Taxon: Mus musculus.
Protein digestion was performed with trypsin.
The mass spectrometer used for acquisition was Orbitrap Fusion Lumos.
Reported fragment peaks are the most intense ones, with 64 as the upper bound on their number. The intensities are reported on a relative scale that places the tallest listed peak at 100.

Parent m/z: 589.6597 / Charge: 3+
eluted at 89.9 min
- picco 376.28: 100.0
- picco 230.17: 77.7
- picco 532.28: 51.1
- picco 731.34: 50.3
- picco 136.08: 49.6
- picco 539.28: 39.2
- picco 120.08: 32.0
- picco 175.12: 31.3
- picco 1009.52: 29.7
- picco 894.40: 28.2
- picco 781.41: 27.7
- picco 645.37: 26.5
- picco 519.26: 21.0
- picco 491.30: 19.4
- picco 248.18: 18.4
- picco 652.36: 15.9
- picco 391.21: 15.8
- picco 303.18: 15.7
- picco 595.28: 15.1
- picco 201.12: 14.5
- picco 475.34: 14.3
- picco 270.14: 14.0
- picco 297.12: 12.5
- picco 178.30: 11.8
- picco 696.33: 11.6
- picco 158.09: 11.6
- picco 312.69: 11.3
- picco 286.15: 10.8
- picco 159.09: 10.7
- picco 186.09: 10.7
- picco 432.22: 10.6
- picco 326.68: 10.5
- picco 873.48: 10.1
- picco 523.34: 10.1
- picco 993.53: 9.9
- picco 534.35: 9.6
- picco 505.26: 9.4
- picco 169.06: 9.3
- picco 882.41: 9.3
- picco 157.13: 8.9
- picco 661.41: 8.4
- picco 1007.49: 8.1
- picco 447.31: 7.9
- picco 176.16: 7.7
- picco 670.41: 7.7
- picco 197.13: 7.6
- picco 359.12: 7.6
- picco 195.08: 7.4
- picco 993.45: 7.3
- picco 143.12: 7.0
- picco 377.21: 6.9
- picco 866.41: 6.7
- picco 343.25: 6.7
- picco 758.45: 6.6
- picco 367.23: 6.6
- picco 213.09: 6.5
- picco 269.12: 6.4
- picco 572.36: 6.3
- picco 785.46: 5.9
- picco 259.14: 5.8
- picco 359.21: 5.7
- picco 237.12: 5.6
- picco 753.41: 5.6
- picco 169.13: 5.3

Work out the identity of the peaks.
y1 +R (175.12); y5 (532.28); y6 +L (645.37); y7 +I (758.45); y8 +D (873.48); b1 +[TMT6plex]-H (367.23); b3 +GD (539.28); b3++ (270.14); b4 +L (652.36); b4++ (326.68); b5 +E (781.41); b5++ (391.21); b7 +LD (1009.52); b7++ (505.26); y1-NH3 (158.09); y2-NH3 (259.14); a5 (753.41); tag ion (230.17)

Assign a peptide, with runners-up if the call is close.
[TMT6plex]-HGDLELDILGAQTR
Chance of being right: 0.99
Competing matches: -